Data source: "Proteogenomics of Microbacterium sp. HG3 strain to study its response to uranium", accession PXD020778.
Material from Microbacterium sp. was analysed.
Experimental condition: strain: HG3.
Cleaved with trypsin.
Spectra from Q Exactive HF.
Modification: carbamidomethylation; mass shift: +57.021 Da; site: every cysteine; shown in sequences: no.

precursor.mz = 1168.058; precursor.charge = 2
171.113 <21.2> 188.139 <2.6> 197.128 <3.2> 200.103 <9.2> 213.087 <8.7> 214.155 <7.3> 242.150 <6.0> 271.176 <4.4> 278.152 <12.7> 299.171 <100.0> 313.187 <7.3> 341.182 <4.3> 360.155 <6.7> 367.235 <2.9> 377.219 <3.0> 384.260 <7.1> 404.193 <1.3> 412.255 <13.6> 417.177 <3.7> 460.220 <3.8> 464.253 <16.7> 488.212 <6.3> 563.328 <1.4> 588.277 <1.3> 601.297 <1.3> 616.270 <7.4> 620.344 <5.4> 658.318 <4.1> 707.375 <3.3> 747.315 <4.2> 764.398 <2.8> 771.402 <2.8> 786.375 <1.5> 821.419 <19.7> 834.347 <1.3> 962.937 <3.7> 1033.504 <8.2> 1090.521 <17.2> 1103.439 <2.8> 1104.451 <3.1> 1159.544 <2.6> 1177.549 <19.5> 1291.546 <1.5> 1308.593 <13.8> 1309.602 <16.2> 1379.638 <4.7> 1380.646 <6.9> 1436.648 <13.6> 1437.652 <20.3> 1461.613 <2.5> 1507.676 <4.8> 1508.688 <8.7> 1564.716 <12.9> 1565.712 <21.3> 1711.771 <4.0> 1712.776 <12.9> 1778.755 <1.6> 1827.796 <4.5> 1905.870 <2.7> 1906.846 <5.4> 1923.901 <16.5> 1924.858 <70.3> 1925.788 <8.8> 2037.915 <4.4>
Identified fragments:
* 278.152 = y2
* 377.219 = y3
* 464.253 = y4
* 563.328 = y5
* 620.344 = y6
* 707.375 = y7
* 764.398 = y8
* 821.419 = y9
* 1033.504 = y11
* 1090.521 = y12
* 1177.549 = y13
* 1308.593 = y14
* 1379.638 = y15
* 1436.648 = y16
* 1507.676 = y17
* 1564.716 = y18
* 1711.771 = y19
* 171.113 = b2
* 299.171 = b3
* 412.255 = b4
* 771.402 = b7
* 1906.846 = y21-NH3
* 271.176 = a3
* 384.260 = a4
* 1159.544 = parent-NH3^2
* 200.103 = int AQ
* 213.087 = int PD
* 214.155 = int QL-CO
* 242.150 = int QL
* 313.187 = int AQL
* 360.155 = int PDF
* 417.177 = int PDFG
* 488.212 = int PDFGA
* 1309.602 = y14 13C
* 1380.646 = y15 13C
* 1437.652 = y16 13C
* 1508.688 = y17 13C
* 1565.712 = y18 13C
Shortlist:
1) VAQLPDFGAGAMSGPDGGSGVSVMK [firm]
Elemental formula: C99H159N27O34S2
Calculated monoisotopic mass: 2334.0984 Da
Intensity explained: 72%
Bond coverage: 20 of 24
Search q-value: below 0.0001
Neutral mass: 2334.101 Da